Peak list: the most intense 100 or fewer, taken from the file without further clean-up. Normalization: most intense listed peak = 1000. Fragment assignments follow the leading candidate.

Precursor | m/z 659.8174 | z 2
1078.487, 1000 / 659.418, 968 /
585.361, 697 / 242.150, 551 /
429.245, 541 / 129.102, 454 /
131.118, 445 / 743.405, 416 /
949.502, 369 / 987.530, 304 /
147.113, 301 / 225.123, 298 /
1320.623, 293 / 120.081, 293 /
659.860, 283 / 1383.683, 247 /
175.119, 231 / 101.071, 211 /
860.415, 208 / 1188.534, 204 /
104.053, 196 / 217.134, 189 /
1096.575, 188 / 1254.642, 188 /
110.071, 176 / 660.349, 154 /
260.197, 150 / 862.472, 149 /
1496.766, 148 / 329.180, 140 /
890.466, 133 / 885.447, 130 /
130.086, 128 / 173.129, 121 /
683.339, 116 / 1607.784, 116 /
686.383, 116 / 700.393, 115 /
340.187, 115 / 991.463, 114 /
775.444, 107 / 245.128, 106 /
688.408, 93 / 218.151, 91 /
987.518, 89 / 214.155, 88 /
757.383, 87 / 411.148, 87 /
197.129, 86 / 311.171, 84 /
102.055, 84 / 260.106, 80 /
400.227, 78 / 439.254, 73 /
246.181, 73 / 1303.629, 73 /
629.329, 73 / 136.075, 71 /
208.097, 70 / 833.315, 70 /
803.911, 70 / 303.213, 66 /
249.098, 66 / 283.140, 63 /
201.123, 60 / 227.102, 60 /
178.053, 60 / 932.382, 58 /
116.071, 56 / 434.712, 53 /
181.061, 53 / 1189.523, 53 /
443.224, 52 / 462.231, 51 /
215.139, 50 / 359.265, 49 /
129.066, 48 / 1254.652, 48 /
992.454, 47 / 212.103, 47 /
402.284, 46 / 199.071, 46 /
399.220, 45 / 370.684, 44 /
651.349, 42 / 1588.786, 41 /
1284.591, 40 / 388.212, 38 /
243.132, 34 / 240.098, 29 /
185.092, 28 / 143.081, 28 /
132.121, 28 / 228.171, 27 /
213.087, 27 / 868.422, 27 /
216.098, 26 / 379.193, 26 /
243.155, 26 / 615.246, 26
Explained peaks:
* 147.113 = y1 +K
* 218.151 = y2 +A
* 429.245 = y4 +PN
* 686.383 = y7 +GTV
* 743.405 = y8 +G
* 890.466 = y9 +F
* 987.530 = y10 +P
* 129.102 = y1-H2O
* 130.086 = y1-NH3
* 201.123 = y2-NH3
* 199.071 = b2-H2O
* 411.148 = b4-H2O
* 615.246 = b6-H2O
* 102.055 = a1
* 216.098 = internal GGT
* 283.140 = internal PNA
* 311.171 = internal VPN
* 120.081 = Imm-F
Call: ESDPFGGTVPNAK [99%]
Share of listed intensity explained: 22%; Bond coverage: 7 of 12; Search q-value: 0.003; Protein: Exportin-2 (NEMVEDRAFT_v1g185581, A7S4K7); Residues: 868-880; Observed mass: 1317.620 Da; Stretches of unproven order: E1-D3, G7-V9, P10-N11

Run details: Sampled organism(s): Nematostella vectensis. Cleavage enzyme: trypsin. Data were collected on Q Exactive. Fragments with a clear isotope pattern were recalculated as singly charged ions.